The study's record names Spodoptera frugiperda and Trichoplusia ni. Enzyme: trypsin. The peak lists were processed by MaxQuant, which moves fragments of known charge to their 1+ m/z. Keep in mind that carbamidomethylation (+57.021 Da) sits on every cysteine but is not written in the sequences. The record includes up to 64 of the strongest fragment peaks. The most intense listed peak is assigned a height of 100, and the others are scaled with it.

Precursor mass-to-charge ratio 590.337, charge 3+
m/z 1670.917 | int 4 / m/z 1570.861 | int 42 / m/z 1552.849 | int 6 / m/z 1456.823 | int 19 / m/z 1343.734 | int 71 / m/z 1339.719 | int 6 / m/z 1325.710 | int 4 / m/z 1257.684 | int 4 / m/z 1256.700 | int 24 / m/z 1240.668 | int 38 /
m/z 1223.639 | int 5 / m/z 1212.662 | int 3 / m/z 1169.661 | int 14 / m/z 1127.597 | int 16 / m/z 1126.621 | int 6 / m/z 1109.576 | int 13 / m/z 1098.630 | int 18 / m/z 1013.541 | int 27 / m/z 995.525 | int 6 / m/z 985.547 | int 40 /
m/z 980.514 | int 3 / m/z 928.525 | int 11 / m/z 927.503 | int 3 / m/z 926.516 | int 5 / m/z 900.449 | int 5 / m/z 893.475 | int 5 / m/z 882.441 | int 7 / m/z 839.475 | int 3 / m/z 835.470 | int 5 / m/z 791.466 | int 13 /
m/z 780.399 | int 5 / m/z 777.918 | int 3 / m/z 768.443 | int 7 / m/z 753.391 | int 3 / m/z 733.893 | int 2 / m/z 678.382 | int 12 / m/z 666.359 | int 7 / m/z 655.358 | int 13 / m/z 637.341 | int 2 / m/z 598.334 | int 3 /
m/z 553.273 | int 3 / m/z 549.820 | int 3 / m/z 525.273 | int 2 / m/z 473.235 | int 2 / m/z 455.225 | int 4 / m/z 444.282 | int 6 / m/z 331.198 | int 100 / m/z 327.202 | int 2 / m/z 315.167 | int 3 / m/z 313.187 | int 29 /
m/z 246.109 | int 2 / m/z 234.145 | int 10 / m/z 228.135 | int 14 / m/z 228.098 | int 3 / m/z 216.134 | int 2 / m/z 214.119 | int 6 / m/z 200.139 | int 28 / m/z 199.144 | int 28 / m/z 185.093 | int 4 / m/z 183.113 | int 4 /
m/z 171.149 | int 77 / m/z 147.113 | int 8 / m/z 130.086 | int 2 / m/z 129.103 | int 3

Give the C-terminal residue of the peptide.
Lysine (K).

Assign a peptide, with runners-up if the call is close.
{"VVNLSSALGHLSFIPSK": "99%"}

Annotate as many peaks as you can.
147.113: y1, 234.145: y2, 331.198: y3, 444.282: y4, 678.382: y6, 791.466: y7, 928.525: y8, 985.547: y9, 1098.630: y10, 549.820: y10^2, 1169.661: y11, 1256.700: y12, 1343.734: y13, 1456.823: y14, 1570.861: y15, 835.470: y16^2, 199.144: b2, 313.187: b3, 129.103: y1-18, 130.086: y1-17, 216.134: y2-18, 1552.849: y15-18, 171.149: a2, 185.093: internal PS, 200.139: internal NL-28, 214.119: internal VN, 228.098: internal SSA-18, 228.135: internal NL, 246.109: internal SSA, 315.167: internal NLS, 327.202: internal VNL

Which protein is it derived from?
carbonyl reductase (NADPH) (LOC113497934, A0A7E5VZM8, Trichoplusia ni), residues 133 to 149.

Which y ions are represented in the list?
y1, y2, y3, y4, y6, y7, y8, y9, y10, y11, y12, y13, y14, y15 and y16.

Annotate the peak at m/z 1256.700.
m/z 1256.700 corresponds to y12, i.e. the last 12 residues (SALGHLSFIPSK), charge 1+.

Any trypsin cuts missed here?
No missed sites.